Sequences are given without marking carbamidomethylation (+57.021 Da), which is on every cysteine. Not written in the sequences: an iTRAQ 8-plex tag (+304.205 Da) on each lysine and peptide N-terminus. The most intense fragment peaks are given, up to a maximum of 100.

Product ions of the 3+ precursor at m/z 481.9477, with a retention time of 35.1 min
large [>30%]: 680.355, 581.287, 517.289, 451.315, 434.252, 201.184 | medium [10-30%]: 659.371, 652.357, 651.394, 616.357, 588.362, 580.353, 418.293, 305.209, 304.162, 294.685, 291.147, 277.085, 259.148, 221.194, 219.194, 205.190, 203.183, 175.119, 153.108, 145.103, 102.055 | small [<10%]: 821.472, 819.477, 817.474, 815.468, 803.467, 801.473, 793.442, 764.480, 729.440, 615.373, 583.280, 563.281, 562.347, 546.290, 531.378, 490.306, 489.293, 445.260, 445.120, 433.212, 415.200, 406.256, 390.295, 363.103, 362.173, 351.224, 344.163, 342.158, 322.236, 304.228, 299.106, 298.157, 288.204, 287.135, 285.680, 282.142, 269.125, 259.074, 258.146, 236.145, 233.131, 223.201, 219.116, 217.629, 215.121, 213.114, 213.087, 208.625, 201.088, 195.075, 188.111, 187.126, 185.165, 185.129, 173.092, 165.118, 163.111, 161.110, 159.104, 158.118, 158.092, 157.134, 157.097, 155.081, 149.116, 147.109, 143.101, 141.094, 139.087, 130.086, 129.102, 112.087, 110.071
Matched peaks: 451.315 is y1; 580.353 is y2; 651.394 is y3; 764.480 is y4; 434.252 is b1; 581.287 is b2; 680.355 is b3; 793.442 is b4; 562.347 is y2-H2O; 517.289 is b2-CH4SO; 563.281 is b2-H2O; 616.357 is b3-CH4SO; 729.440 is b4-CH4SO; 406.256 is a1; 652.357 is a3; 102.055 is E immonium; 305.209 is whole tag
Peptide call: EM[+15.9949]VLAEK (prob. 0.99)
Mods: oxidation on M2 | Formula: C49[13C]14H110N14[15N]2O19S | Precursor error: -3.6 ppm | Matched intensity: 47% | Bonds covered: 6 of 6 | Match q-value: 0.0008 | Measured neutral mass: 1442.821 Da | Order not fixed by the main ion series: none

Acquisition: The sample derives from Rattus rattus. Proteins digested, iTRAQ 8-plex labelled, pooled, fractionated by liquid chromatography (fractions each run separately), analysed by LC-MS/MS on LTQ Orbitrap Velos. Recorded for this sample: material: INS-1E insulinoma cells; strain: INS-1E. The peptides come from proteins digested with trypsin. Fragmentation by HCD; spectra measured on LTQ Orbitrap Velos.